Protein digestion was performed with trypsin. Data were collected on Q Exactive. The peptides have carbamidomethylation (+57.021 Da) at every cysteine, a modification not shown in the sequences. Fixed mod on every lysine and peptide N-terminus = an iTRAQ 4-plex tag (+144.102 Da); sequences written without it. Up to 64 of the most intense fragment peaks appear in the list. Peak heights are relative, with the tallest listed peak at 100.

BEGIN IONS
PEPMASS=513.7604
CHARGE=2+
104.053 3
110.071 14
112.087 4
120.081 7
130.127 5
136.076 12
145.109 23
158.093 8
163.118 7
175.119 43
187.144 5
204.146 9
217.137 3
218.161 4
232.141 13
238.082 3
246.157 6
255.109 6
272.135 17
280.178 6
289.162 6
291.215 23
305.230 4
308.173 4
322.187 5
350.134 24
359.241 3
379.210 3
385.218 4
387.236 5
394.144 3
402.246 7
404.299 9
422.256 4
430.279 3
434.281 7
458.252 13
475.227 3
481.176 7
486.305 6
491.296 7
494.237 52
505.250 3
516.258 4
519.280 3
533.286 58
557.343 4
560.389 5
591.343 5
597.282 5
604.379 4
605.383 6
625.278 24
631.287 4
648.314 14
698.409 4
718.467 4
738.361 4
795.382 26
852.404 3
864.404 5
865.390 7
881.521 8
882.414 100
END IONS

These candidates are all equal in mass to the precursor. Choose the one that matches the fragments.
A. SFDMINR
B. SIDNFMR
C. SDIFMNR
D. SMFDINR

A
The matched b and y ions number 12 for A, 4 for B, 6 for C and 8 for D.

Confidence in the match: 99%
Assigned peaks: [(175.119, "y1"), (289.162, "y2"), (402.246, "y3"), (533.286, "y4"), (648.314, "y5"), (795.382, "y6"), (232.141, "b1"), (379.210, "b2"), (494.237, "b3"), (625.278, "b4"), (738.361, "b5"), (852.404, "b6"), (158.093, "y1-NH3"), (272.135, "y2-NH3"), (385.218, "y3-NH3"), (516.258, "y4-NH3"), (631.287, "y5-NH3"), (204.146, "a1"), (597.282, "a4"), (505.250, "prec-NH3²⁺"), (394.144, "internal FDM"), (104.053, "immonium M"), (112.087, "immonium R-NH3"), (120.081, "immonium F"), (145.109, "whole tag")]